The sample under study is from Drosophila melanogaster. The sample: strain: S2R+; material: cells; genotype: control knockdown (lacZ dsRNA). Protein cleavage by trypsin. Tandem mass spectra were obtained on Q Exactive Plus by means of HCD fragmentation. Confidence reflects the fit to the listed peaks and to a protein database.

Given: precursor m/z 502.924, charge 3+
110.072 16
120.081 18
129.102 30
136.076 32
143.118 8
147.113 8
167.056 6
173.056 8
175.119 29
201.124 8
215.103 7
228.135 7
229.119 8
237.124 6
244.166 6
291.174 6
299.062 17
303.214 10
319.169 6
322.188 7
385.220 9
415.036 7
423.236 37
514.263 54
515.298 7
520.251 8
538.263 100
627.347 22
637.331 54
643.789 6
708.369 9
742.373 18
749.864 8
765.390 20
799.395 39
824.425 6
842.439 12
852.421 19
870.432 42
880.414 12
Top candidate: RVEEIDGAVDTFR (0.99)
Elemental formula: C64H103N19O23
Calculated monoisotopic mass: 1505.7474 Da
Intensity explained: 76%
Cleavages seen: 10 of 12
Protein match: Karst, isoform E (kst, A8JNJ6)
Protein's organism: Drosophila melanogaster
Measured neutral mass: 1505.750 Da
Peak labels:
110.072 16 none
120.081 18 b2-NH3(2+)
129.102 30 none
136.076 32 none
143.118 8 none
147.113 8 none
167.056 6 none
173.056 8 internal DG
175.119 29 y1
201.124 8 internal VE-CO
215.103 7 internal VD
228.135 7 internal GAV
229.119 8 internal VE
237.124 6 none
244.166 6 none
291.174 6 none
299.062 17 none
303.214 10 none
319.169 6 y5(2+)
322.188 7 y2
385.220 9 b3
415.036 7 none
423.236 37 y3
514.263 54 b4
515.298 7 none
520.251 8 y4-H2O
538.263 100 y4
627.347 22 b5
637.331 54 y5
643.789 6 none
708.369 9 y6
742.373 18 b6
749.864 8 none
765.390 20 y7
799.395 39 b7
824.425 6 none
842.439 12 a8
852.421 19 b8-H2O
870.432 42 b8
880.414 12 y8